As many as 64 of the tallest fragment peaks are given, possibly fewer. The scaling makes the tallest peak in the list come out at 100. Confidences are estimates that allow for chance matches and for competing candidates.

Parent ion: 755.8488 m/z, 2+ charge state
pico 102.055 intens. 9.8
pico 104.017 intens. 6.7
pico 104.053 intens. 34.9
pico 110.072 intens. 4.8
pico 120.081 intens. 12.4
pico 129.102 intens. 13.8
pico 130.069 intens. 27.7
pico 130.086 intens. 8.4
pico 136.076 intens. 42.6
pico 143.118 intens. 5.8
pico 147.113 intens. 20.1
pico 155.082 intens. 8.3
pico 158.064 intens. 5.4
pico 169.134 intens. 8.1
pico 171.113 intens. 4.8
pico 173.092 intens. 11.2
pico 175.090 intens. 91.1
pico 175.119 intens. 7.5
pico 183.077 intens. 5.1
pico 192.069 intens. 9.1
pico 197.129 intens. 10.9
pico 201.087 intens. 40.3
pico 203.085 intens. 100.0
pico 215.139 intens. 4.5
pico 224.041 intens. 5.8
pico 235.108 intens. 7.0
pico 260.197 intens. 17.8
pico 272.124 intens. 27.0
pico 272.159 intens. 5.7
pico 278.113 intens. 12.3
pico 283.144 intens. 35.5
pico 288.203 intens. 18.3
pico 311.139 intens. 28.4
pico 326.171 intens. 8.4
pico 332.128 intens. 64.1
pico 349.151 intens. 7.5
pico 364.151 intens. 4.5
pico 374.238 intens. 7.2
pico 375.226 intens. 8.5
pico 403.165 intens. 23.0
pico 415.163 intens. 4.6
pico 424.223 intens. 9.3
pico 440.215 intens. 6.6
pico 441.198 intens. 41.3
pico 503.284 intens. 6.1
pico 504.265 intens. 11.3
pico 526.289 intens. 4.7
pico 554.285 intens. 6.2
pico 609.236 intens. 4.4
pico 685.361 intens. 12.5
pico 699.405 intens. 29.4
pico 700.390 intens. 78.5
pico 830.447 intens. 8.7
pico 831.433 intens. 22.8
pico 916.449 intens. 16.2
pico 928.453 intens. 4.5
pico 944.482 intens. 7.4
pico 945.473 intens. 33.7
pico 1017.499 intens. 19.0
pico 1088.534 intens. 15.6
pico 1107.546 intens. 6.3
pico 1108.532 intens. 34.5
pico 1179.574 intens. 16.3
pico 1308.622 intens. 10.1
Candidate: MAEAYNMPVEN[+0.9840]IK [85%]; else MAEAYN[+0.9840]MPVENIK [5%]
Formula: C65H103N15O22S2
Share of listed intensity explained: 71%
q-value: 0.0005
From protein: Trigger factor (tig, P80698)
Residues: 386-398
Stretches of unproven order: M1-A2, P8-V9
Annotated peaks for the leading candidate: 102.055 is imm E; 104.053 is imm M; 129.102 is y1-H2O+; 130.086 is y1-NH3+; 136.076 is imm Y; 147.113 is y1+; 169.134 is internal PV-CO; 173.092 is internal AE-CO; 175.090 is a2+; 183.077 is internal AE-H2O; 197.129 is internal PV; 201.087 is internal AE; 203.085 is b2+; 235.108 is internal AY; 260.197 is y2+; 272.124 is internal AEA; 278.113 is internal YN; 326.171 is internal PVE; 332.128 is b3+; 349.151 is internal AYN; 364.151 is internal EAY; 375.226 is y3+; 403.165 is b4+; 441.198 is internal PVEN[+0.9840]; 504.265 is y4+; 554.285 is internal PVEN[+0.9840]I; 700.390 is y6+; 831.433 is y7+; 928.453 is y8-NH3+; 945.473 is y8+; 1108.532 is y9+; 1179.574 is y10+; 1308.622 is y11+

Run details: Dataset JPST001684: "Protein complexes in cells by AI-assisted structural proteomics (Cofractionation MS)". The sample was prepared from Bacillus subtilis subsp. subtilis str. 168. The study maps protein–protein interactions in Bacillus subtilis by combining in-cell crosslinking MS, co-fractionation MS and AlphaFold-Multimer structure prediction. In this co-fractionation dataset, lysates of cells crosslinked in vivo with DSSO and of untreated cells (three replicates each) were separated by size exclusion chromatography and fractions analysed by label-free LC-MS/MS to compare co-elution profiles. Protein cleavage by trypsin. The spectra were recorded on Q Exactive.